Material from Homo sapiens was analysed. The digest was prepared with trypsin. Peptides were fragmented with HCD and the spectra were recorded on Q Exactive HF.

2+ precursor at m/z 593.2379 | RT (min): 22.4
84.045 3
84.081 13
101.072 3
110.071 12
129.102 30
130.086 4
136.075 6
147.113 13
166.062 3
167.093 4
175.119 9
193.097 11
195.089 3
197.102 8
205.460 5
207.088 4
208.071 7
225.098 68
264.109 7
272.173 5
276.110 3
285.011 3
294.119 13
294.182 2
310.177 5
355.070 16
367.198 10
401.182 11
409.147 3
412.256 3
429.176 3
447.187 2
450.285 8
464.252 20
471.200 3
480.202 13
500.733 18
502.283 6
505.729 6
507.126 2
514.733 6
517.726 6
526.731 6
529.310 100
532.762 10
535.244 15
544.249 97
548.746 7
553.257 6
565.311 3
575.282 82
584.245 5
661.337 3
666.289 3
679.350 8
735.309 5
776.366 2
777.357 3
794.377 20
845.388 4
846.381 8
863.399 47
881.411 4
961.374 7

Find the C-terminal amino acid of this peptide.
Residue: lysine (K).

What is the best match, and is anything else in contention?
SHS(ph)DNDRFK
Confidence: high

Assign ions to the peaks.
imm(K-NH3) 84.081
imm(H) 110.071
y1-H2O+ 129.102
y1-NH3+ 130.086
y1+ 147.113
a2+ 197.102
b2-H2O+ 207.088
b2+ 225.098
b3-H3PO4+ 294.119
y2+ 294.182
b4-H3PO4+ 409.147
y3+ 450.285
b8-H3PO4++ 471.200
y8-H3PO4++ 500.733
b4+ 507.126
prec-H3PO4++ 544.249
y4+ 565.311
y5-H2O+ 661.337
y5+ 679.350
y6-H2O+ 776.366
y6-NH3+ 777.357
y6+ 794.377
y7-H3PO4+ 863.399
y7+ 961.374

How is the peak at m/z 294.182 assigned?
That peak, m/z 294.182, is y2+: the last 2 residues (FK), charge 1+.

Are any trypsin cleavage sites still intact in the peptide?
1, on the C-terminal side of R7.

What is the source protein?
Serine/arginine-rich splicing factor 10 (SRSF10, O75494), residues 158 to 166.